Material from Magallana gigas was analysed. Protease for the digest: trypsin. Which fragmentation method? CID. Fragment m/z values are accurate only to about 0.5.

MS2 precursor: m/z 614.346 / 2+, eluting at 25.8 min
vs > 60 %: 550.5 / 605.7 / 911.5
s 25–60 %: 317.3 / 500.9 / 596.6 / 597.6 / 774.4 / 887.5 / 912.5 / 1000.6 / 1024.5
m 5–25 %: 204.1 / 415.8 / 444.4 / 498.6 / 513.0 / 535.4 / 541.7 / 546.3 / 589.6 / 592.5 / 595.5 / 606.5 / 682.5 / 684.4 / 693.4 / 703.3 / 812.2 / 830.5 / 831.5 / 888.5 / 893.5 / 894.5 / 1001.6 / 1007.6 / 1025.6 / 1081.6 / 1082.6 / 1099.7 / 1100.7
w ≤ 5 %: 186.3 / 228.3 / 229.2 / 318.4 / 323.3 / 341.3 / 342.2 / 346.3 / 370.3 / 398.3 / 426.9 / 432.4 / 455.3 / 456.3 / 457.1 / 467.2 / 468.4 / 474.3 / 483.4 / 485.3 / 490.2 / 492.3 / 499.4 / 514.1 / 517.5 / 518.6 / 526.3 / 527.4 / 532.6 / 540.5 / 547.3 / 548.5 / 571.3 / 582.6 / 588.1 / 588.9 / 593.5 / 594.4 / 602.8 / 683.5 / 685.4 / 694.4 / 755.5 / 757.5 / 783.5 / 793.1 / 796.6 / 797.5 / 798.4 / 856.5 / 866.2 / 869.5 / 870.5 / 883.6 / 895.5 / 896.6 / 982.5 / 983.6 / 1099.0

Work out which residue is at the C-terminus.
That is lysine (K).

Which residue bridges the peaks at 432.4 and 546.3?
The difference is 113.9, which corresponds to asparagine (N), residue mass 114.0.

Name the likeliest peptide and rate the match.
KVLGHFNDIGK
Conf.: 0.99

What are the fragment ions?
y2+: 204.1
b2+: 228.3
y3+: 317.3
b3-H2O+: 323.3
b3+: 341.3
a4+: 370.3
b4+: 398.3
y4+: 432.4
y8++: 444.4
y9++: 500.9
b5+: 535.4
y5+: 546.3
y5+ iso1: 547.3
y10++: 550.5
prec-H2O++: 605.7
b6+: 682.5
b6+ iso1: 683.5
y6+: 693.4
y6+ iso1: 694.4
b7+: 796.6
y7+: 830.5
y7+ iso1: 831.5
y8-H2O+: 869.5
y8-NH3+: 870.5
a8+: 883.6
y8+: 887.5
y8+ iso1: 888.5
b8-H2O+: 893.5
b8-NH3+: 894.5
b8-NH3+ iso1: 895.5
b8+: 911.5
b8+ iso1: 912.5
y9+: 1000.6
y9+ iso1: 1001.6
b9-NH3+: 1007.6
b9+: 1024.5
b9+ iso1: 1025.6
b10+: 1081.6
y10+: 1099.7
y10+ iso1: 1100.7